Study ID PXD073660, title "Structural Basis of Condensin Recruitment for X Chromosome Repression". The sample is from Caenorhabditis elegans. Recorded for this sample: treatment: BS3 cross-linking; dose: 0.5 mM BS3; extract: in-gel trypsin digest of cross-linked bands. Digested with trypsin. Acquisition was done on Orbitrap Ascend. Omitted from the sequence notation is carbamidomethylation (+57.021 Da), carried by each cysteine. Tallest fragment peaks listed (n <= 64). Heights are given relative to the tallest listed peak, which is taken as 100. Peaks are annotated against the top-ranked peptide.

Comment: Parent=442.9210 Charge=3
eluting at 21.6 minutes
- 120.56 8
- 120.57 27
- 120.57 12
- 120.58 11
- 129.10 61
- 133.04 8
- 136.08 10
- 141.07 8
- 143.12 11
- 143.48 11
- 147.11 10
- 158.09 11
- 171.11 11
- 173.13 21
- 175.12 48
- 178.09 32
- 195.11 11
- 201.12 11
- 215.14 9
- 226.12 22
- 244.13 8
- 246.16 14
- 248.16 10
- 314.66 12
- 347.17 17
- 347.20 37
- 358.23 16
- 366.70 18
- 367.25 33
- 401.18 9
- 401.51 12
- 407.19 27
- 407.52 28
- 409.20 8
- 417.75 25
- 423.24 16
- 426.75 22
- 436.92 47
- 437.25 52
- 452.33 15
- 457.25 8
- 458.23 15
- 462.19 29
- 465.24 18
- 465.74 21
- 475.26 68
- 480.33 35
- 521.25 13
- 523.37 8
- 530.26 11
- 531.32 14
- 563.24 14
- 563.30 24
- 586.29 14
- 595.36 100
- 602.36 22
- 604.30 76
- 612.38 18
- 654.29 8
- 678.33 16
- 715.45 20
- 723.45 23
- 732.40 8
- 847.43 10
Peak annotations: y1 (175.12) | y2 (246.16) | y3 (347.20) | y4 (475.26) | y5 (604.30) | y6 (732.40) | y6²⁺ (366.70) | y7 (847.43) | b3 (367.25) | b4 (480.33) | b5 (595.36) | b6 (723.45) | b7²⁺ (426.75) | y1-NH3 (158.09) | y4-H2O (457.25) | y4-NH3 (458.23) | y5-H2O (586.29) | b7-H2O²⁺ (417.75) | a4 (452.33) | prec-H2O³⁺ (436.92) | prec-NH3³⁺ (437.25) | int(DK) (244.13)
Best match: (+26)-RALLDKEQTAR
Confidence: 0.80
Precursor neutral mass: 1325.741 Da